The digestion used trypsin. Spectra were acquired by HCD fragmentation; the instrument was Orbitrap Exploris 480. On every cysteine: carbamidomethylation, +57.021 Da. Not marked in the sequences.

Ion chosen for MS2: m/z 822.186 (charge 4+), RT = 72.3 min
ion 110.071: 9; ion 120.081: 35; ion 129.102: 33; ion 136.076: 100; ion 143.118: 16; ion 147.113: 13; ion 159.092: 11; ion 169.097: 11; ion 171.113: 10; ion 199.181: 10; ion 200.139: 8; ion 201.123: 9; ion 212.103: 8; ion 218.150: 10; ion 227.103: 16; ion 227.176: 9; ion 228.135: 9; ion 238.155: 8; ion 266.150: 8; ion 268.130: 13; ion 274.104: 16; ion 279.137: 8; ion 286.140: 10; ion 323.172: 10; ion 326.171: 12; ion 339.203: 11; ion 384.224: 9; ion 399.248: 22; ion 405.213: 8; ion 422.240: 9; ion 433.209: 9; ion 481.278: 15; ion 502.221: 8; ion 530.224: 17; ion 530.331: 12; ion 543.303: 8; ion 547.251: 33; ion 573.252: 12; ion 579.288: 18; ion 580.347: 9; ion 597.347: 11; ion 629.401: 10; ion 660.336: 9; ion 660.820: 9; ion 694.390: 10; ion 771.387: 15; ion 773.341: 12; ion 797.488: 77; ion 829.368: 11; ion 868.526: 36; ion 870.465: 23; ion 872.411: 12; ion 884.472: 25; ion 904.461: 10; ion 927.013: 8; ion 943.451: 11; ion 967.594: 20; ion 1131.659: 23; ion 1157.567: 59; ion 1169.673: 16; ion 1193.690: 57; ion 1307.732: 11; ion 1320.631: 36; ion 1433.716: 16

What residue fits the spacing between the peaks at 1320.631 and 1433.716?
The gap comes to 113.085. The residue that fits is leucine or isoleucine (L/I), residue mass 113.084.

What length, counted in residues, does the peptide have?
It has 32 residues.

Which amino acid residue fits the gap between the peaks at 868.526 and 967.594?
The spacing comes out at 99.068. That corresponds to valine (V), residue mass 99.068.

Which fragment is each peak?
147.113 is y(1) +K, 218.150 is y(2) +A, 530.331 is y(6), 629.401 is y(7) +V, 797.488 is y(9) +PA, 399.248 is y(9)^2, 868.526 is y(10) +A, 967.594 is y(11) +V, 1193.690 is y(13) +PE, 597.347 is y(13)^2, 1307.732 is y(14) +N, 870.465 is y(18)^2, 927.013 is y(19)^2 +I, 171.113 is b(2) +GI, 771.387 is b(7), 884.472 is b(8) +L, 1157.567 is b(11) +SAD, 579.288 is b(11)^2, 1320.631 is b(12) +Y, 660.820 is b(12)^2, 1433.716 is b(13) +I, 129.102 is y(1)-H2O, 200.139 is y(2)-H2O, 201.123 is y(2)-NH3, 143.118 is a(2), 169.097 is int AP, 199.181 is int II-CO, 212.103 is int NP, 227.103 is int PE, 227.176 is int II, 268.130 is int PST-H2O, 274.104 is int SAD, 286.140 is int PST, 326.171 is int PEV, 339.203 is int VAPA, 433.209 is int PSTF, 481.278 is int PAVAAA, 547.251 is int PSTFN, 120.081 is immonium F, 136.076 is immonium Y

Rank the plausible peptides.
GIVKDEELSADYIIPSTFNPEVAPAVAAAVAK
Confidence: firm